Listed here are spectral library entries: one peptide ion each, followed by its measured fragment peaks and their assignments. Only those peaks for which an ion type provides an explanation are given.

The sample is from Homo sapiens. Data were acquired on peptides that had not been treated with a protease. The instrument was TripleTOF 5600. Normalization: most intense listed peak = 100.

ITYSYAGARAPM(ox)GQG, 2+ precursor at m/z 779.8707
136.0750,82 [immonium Y]
187.1440,22 [a2+]
215.1390,28 [b2+]
447.2270,21 [b4-H2O+]
505.2100,32 [y5+]
796.4150,47 [y9-CH4SO+]
860.4160,100 [y9+]
867.4520,76 [y10-CH4SO+]
931.4330,98 [y10+]
983.5040,36 [b9+]
1030.5060,33 [y11-CH4SO+]
1054.5360,35 [b10+]
1094.4940,42 [y11+]
1117.5370,24 [y12-CH4SO+]
1181.5370,43 [y12+]
1280.5930,27 [b12-H2O+]
1344.6210,23 [y13+]
Chance of being right: 99%

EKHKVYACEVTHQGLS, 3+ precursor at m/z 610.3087
110.0700,100 [immonium H]
136.0770,51 [immonium Y]
240.1350,86 [b2-H2O+]
642.3230,78 [y6+]
838.4560,42 [b7-H2O+]
856.4650,45 [b7+]
870.4460,41 [y8+]
941.4780,34 [b8-H2O+]
1044.4890,35 [y10+]
1425.6990,47 [b12+]
1571.7660,72 [y14+]
1592.7740,90 [b14-H2O+]
1610.7960,100 [b14+]
1705.8390,44 [b15-H2O+]
1723.8640,67 [b15+]
Chance of being right: 99%